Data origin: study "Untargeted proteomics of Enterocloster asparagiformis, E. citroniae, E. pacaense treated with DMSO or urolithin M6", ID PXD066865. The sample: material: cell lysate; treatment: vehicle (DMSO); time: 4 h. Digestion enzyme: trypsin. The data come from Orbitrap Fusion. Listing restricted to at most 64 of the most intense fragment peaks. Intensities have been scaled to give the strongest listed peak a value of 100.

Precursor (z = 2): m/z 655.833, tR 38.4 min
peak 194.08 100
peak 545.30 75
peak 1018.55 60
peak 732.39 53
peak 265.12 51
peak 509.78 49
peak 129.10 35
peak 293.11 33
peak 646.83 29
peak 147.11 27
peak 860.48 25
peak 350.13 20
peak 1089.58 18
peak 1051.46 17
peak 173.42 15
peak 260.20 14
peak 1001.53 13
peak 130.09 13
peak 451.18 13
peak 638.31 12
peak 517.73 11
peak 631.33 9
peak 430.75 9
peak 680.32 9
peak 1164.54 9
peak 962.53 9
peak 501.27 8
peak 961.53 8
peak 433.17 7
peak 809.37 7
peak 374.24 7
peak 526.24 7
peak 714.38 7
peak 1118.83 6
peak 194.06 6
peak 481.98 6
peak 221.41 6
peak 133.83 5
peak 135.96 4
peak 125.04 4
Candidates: unassigned